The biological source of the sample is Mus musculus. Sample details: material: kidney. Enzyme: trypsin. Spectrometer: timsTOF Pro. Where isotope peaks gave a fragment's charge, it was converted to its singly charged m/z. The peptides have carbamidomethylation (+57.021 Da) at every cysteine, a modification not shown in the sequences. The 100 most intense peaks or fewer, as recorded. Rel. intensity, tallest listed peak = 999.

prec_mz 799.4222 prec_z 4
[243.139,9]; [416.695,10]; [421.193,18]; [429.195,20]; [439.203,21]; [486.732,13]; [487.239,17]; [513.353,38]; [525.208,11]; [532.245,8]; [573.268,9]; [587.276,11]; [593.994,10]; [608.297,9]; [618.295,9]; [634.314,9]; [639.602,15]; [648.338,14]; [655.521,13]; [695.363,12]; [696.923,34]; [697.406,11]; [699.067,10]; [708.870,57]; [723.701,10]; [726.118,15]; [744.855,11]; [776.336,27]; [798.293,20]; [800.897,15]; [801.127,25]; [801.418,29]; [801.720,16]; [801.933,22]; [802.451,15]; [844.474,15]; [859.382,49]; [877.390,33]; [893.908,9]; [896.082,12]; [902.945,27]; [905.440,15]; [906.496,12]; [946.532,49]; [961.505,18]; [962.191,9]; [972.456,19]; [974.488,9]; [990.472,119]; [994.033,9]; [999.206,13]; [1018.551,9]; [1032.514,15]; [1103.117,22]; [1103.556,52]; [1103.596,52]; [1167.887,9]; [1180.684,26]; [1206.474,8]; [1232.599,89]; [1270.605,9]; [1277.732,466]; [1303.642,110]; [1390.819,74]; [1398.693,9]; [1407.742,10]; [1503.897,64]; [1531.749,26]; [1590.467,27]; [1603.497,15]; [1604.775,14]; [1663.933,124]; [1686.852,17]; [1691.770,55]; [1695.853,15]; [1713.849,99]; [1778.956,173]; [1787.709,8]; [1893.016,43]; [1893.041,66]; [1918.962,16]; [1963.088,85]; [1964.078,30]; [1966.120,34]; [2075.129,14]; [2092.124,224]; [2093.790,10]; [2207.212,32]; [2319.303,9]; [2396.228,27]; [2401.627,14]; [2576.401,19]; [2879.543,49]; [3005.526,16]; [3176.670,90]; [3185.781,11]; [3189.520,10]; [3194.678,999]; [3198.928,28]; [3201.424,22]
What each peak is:
ion	m/z
y4	513.353
y10	1180.684
y11 +P	1277.732
y12 +L	1390.819
y13 +I	1503.897
y14 +C	1663.933
y15 +D	1778.956
y16 2+ +L	946.532
y17 +A	1963.088
y18 +E	2092.124
y19 2+ +L	1103.117
y27	2879.543
b8	776.336
b9 +T	877.390
b9 2+	439.203
b10 +L	990.472
b11 +L	1103.556
b12 +E	1232.599
b13 +A	1303.642
b14 2+ +L	708.870
b15 +D	1531.749
b16 +C	1691.770
b17 2+ +I	902.945
y18-NH3	2075.129
b9-H2O	859.382
b10-H2O	972.456
b10-H2O 2+	486.732
b12-NH3 2+	608.297
b14-H2O	1398.693
precursor	3194.678
int. EALD	429.195
y17 isotope	1964.078
Best candidate: K(+72.02)DGSASGTTLLEALDCILPPTRPTDKPLR [about even, 45%]
Neutral mass: 3193.660 Da